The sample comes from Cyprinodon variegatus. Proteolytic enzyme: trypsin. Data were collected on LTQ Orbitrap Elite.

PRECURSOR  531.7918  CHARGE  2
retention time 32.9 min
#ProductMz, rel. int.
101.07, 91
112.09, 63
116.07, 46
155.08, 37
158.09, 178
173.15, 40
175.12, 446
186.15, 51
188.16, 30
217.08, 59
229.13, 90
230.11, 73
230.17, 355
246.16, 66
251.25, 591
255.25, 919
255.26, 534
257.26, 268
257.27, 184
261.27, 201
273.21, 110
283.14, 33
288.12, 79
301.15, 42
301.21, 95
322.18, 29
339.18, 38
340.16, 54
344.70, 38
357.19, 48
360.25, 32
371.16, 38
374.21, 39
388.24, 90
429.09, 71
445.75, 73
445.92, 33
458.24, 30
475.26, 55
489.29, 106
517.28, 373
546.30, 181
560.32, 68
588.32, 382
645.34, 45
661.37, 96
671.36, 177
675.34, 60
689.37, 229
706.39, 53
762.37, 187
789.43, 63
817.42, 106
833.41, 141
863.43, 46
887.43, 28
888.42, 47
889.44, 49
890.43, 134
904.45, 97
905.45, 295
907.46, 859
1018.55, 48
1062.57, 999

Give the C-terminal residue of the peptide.
Arginine, written R.

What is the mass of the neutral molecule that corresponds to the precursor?
Neutral mass: 1061.569 Da; formula: (m/z − 1.00728) × 2.

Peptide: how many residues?
8 residues long.

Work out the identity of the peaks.
| m/z | ion |
|---|---|
| 101.07 | imm(Q) |
| 112.09 | imm(R-NH3) |
| 158.09 | y1-NH3 |
| 175.12 | y1 |
| 229.13 | y2-NH3 |
| 230.17 | cleaved tag |
| 246.16 | y2 |
| 273.21 | a1 |
| 283.14 | int. ATQ-H2O |
| 288.12 | int. SEA |
| 301.15 | int. ATQ |
| 301.21 | b1 |
| 357.19 | y3-NH3 |
| 360.25 | a2 |
| 374.21 | y3 |
| 388.24 | b2 |
| 458.24 | y4-NH3 |
| 475.26 | y4 |
| 489.29 | a3 |
| 517.28 | b3 |
| 546.30 | y5 |
| 560.32 | a4 |
| 588.32 | b4 |
| 661.37 | a5 |
| 671.36 | b5-H2O |
| 675.34 | y6 |
| 689.37 | b5 |
| 762.37 | y7 |
| 789.43 | a6 |
| 817.42 | b6 |
| 1062.57 | precursor |

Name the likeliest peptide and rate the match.
* (tmt)-ASEATQAR	0.99

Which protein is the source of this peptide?
Alpha-N-acetylglucosaminidase (A0A3Q2FPF7), residues 34 to 41.

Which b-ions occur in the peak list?
b1, b2, b3, b4, b5 and b6.